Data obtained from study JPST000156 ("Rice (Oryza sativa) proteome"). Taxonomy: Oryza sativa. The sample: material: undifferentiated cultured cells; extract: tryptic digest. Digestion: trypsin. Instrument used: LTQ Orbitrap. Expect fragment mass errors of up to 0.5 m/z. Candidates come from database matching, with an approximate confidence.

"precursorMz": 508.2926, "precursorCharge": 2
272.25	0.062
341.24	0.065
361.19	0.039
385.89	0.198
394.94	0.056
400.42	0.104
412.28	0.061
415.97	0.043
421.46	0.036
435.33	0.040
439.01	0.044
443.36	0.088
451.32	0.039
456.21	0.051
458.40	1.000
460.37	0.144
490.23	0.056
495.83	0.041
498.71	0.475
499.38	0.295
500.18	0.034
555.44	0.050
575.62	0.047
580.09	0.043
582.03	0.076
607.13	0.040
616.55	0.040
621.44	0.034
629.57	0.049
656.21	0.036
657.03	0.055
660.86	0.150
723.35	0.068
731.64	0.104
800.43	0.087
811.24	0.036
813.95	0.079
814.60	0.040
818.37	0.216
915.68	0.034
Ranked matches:
1. GQDVGVTLVK | 0.85
2. something unlisted | 0.15
Modified residues: none | Chemical formula: C44H78N12O15 | Theoretical neutral mass: 1014.5710 Da | Mass error: -0.3 ppm | Backbone bonds with an ion: 3 of 9 | Neutral mass: 1014.571 Da | Order taken from the database: G1-Q2, D3-V4, G5-V6, T7-K10
Explained peaks: y3-H2O (341.24), b4 (400.42), y8++ (415.97), y4-NH3 (443.36), y4 (460.37), parent-H2O++ (499.38), y6 (616.55)